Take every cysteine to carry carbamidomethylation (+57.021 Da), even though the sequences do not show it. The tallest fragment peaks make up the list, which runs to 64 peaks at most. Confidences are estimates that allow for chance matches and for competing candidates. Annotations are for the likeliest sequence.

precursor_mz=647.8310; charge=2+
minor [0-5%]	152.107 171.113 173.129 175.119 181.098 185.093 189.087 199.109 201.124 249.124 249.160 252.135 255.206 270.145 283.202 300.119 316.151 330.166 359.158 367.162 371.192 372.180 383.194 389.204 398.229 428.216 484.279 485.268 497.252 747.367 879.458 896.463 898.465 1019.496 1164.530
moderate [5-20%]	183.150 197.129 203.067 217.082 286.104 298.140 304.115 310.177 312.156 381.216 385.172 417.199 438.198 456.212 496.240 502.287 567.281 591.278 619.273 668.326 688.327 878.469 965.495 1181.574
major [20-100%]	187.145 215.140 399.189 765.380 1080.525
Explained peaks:
| m/z | ion |
|---|---|
| 310.177 | y2 |
| 381.216 | y3 |
| 496.240 | y4 |
| 567.281 | y5 |
| 668.326 | y6 |
| 765.380 | y7 |
| 383.194 | y7²⁺ |
| 878.469 | y8 |
| 965.495 | y9 |
| 1080.525 | y10 |
| 1181.574 | y11 |
| 215.140 | b2 |
| 330.166 | b3 |
| 417.199 | b4 |
| 747.367 | y7-H2O |
| 197.129 | b2-H2O |
| 312.156 | b3-H2O |
| 399.189 | b4-H2O |
| 187.145 | a2 |
| 389.204 | a4 |
| 171.113 | PT-CO internal |
| 173.129 | SL-CO internal |
| 181.098 | PT-H2O internal |
| 189.087 | TD-CO internal |
| 199.109 | PT internal |
| 201.124 | SL internal |
| 203.067 | DS internal |
| 217.082 | TD internal |
| 252.135 | PTA-H2O internal |
| 270.145 | PTA internal |
| 286.104 | TDS-H2O internal |
| 298.140 | DSL-H2O internal |
| 304.115 | TDS internal |
| 316.151 | DSL internal |
| 359.158 | TADA internal |
| 385.172 | PTAD internal |
| 456.212 | PTADA internal |
| 619.273 | PTADAY internal |
Suggested sequence: ITDSLPTADAYK, probability 99%
Precursor error: +1.7 ppm; Backbone bonds with an ion: 10 of 11; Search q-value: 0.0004; Neutral mass: 1293.647 Da

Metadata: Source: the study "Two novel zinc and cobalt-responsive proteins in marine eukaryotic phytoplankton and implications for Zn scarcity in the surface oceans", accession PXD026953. The digest was prepared with trypsin. The spectra were recorded on Q Exactive.